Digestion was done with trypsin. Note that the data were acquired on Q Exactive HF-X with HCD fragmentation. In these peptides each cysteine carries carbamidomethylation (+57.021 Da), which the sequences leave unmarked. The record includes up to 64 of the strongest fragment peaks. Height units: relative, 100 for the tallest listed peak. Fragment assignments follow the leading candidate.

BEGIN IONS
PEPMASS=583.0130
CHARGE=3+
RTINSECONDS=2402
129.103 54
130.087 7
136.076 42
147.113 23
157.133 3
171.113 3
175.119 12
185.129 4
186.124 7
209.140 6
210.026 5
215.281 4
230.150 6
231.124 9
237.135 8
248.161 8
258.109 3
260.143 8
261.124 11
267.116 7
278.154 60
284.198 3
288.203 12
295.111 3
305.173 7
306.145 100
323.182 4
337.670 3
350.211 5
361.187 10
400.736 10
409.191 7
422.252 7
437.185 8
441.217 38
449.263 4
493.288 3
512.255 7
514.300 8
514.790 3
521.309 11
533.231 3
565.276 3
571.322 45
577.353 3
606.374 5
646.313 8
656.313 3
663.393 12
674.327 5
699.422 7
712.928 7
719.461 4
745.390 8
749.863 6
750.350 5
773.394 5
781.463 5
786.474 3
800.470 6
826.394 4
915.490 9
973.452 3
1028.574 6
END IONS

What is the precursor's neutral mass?
1746.017 Da, obtained as 3 × (m/z − 1.00728).

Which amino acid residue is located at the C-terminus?
Arginine [R].

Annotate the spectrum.
571.322: y5
288.203: y2
663.393: y12(2+)
175.119: y1
521.309: y14(3+)
400.736: y7(2+)
915.490: y8
514.300: y4
712.928: y13(2+)
186.124: b2
699.422: y6
305.173: b3-18
422.252: b4
800.470: y7
1028.574: y9
606.374: b6
781.463: y14(2+)
350.211: y6(2+)
719.461: b7
323.182: b3
493.288: b5
284.198: int. VAI
514.790: y9(2+)

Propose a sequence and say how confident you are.
GKHVAILLDTKGPEIR
Est. probability: 0.99